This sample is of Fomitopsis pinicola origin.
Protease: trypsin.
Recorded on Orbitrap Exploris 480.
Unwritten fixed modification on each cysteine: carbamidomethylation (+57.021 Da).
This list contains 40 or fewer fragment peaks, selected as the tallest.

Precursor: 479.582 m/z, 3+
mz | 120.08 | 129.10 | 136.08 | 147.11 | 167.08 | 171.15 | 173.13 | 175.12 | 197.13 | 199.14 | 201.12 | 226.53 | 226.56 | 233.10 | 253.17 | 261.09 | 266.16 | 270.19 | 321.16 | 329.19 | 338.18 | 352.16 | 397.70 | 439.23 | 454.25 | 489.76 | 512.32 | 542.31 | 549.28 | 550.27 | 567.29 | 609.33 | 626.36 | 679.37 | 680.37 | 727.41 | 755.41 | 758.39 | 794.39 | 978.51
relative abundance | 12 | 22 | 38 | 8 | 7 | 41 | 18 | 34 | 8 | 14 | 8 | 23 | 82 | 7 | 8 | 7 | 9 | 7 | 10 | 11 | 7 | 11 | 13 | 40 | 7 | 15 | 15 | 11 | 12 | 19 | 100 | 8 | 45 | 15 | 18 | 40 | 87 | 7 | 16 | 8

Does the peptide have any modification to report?
No reportable modification.

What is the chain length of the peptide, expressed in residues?
Peptide length = 13 residues.

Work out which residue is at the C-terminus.
Arginine, R.

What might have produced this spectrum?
{"VVEMALDHVNPGR": "confident"}

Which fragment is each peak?
171.15 = a2, 175.12 = y1, 199.14 = b2, 329.19 = y3, 352.16 = DHV internal, 397.70 = y7^2, 454.25 = y8^2, 489.76 = y9^2, 542.31 = y5, 679.37 = y6, 758.39 = b7, 794.39 = y7, 978.51 = y9

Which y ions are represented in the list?
y1, y3, y5, y6, y7, y8 and y9.

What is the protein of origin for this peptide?
Arginase (FOMPIDRAFT_1037049, S8FCM4, Fomitopsis schrenkii), residues 222 to 234.

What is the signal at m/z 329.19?
Peak at m/z 329.19, assigned y3: the last 3 residues (PGR), charge 1+.

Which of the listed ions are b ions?
b2 and b7.